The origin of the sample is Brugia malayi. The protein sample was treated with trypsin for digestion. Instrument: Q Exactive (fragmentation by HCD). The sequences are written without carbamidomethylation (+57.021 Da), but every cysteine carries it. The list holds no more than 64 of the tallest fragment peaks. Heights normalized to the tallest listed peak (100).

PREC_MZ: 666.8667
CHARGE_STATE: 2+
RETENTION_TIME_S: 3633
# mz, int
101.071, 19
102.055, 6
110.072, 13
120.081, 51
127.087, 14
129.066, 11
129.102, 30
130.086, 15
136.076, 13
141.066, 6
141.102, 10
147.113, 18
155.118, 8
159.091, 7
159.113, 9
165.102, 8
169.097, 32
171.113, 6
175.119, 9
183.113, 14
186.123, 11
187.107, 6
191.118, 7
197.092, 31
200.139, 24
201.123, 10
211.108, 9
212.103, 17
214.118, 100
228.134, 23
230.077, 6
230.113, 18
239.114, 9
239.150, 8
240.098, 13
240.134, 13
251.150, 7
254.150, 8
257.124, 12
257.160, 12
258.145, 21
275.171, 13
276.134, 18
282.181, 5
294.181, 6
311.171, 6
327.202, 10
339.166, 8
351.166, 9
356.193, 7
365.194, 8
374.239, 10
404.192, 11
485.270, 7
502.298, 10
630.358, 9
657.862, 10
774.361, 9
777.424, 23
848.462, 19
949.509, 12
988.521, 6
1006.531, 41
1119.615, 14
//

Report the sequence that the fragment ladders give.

The uncharged mass of the precursor at m/z 666.8667 (2+) is 1331.719 Da.

y ladder, read from the C-terminal end, beginning with water plus a proton (19.018):
y1 147.113: +128.095 = K
y2 275.171: +128.058 = Q
y3 374.239: +99.068 = V
y4 502.298: +128.059 = Q
y5 630.358: +128.060 = Q
y6 777.424: +147.066 = F
y7 848.462: +71.038 = A
y8 949.509: +101.047 = T
y9 1006.531: +57.022 = G
y10 1119.615: +113.084 = L/I
Mass difference, last y ion to MH+: 213.11 = perhaps G + R, or N + V (order unknown)

Stepping through the b ions from the N-terminus, beginning from a proton (1.007):
b2 214.118: +213.111 = perhaps G + R, or N + V (order unknown)
b3 327.202: +113.084 = L/I
b5 485.270: +158.068 = perhaps A + S, or G + T (order unknown)

Reading, N- to C-terminus: <gap 213.111>LGTAFQQVQK (unresolved stretches are given as masses). Read L as L or I.

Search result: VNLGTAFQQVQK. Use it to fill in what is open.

The gap of 213.111 is VN, calculated 213.111.
The whole peptide comes to 1331.720 Da, against 1331.719 measured.

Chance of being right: 99%
Fragment matches: imm(Q) at 101.071; imm(F) at 120.081; y1-H2O at 129.102; y1-NH3 at 130.086; y1 at 147.113; internal LG at 171.113; a2 at 186.123; b2-NH3 at 197.092; internal NL-CO at 200.139; internal GTA-H2O at 212.103; b2 at 214.118; internal NL at 228.134; internal GTA at 230.113; internal QQ at 257.124; y2-H2O at 257.160; y2-NH3 at 258.145; y2 at 275.171; internal FQ at 276.134; b3 at 327.202; internal QQV at 356.193; y3 at 374.239; internal FQQ at 404.192; b5 at 485.270; y4 at 502.298; y5 at 630.358; p-H2O++ at 657.862; y6 at 777.424; y7 at 848.462; y8 at 949.509; y9-H2O at 988.521; y9 at 1006.531; y10 at 1119.615